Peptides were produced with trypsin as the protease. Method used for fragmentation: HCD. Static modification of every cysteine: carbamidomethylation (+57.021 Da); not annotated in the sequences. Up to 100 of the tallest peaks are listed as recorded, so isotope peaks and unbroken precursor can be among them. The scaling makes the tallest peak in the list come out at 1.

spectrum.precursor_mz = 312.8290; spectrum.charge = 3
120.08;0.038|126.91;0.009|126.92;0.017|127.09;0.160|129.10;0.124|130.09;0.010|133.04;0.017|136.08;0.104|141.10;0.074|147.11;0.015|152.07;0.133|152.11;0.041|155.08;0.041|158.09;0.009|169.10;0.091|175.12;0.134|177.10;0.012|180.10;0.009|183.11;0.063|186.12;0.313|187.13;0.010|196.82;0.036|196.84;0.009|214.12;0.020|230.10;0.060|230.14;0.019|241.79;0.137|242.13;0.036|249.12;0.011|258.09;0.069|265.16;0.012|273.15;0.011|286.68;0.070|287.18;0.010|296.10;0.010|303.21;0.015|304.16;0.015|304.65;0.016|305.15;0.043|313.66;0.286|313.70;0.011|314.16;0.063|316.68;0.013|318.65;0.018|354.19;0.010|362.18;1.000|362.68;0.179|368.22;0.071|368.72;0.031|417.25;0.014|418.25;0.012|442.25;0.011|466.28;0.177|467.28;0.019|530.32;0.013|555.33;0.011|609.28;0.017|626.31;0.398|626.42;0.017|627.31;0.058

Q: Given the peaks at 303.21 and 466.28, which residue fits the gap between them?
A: The residue matching the gap of 163.07 is tyrosine (Y), residue mass 163.06.

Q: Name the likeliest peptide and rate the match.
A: NVPCYKR [0.98]

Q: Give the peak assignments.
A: imm(C(cam)) (133.04); imm(Y) (136.08); y1-17 (158.09); y1 (175.12); a2 (186.12); a2 iso1 (187.13); b2 (214.12); PC-28 internal (230.10); y5^3 (241.79); y5^3 iso1 (242.13); PC internal (258.09); y2 (303.21); y4-17^2 (305.15); y5^2 (362.18); y5^2 iso1 (362.68); y3 (466.28); y3 iso1 (467.28); y4-17 (609.28); y4 (626.31); y4 iso1 (627.31)